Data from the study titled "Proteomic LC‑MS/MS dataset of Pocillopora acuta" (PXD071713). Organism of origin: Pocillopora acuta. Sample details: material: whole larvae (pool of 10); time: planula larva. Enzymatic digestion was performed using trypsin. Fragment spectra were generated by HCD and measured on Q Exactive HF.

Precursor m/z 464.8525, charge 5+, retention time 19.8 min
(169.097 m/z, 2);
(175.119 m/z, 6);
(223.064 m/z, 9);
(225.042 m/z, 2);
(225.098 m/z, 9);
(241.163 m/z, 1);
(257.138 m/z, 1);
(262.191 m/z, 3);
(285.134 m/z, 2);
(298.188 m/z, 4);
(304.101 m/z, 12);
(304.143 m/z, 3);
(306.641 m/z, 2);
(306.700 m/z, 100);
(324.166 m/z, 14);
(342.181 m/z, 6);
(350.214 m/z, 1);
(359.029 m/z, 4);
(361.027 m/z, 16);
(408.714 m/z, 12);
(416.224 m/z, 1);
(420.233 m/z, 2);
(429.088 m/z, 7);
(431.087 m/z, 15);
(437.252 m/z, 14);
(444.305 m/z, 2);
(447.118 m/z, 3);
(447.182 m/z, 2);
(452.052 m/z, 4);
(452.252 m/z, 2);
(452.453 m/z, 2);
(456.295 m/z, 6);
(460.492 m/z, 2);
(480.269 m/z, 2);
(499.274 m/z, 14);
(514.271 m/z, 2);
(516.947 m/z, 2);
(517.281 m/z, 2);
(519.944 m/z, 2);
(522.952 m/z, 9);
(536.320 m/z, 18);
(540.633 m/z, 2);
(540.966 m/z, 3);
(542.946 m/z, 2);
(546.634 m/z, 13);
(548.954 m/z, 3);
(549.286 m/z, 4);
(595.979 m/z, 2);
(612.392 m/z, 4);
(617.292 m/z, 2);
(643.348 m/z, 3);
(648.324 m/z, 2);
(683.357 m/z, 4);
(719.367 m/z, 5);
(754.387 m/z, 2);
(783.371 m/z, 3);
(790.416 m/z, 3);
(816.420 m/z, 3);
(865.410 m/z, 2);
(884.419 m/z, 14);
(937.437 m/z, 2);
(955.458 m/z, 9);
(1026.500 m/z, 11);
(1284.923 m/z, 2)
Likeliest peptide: SHVIVM(ox)AATNRPNSVDPALRR - firm
PTMs: oxidation on M6; Monoisotopic mass: 2319.2230 Da; Error: +1.3 ppm; Backbone bonds with an ion: 10 of 20; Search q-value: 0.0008
Annotated peaks: 175.119 -> y1, 444.305 -> y3, 612.392 -> y5, 306.700 -> y5²⁺, 499.274 -> y13³⁺, 522.952 -> y14³⁺, 546.634 -> y15³⁺, 225.098 -> b2, 324.166 -> b3, 437.252 -> b4, 536.320 -> b5, 683.357 -> b6, 342.181 -> b6²⁺, 754.387 -> b7, 298.188 -> y5-NH3²⁺, 452.052 -> precursor-CH4SO⁵⁺, 169.097 -> int. PA, 452.252 -> precursor-CH4SO⁵⁺ isotope, 452.453 -> precursor-CH4SO⁵⁺ 2nd isotope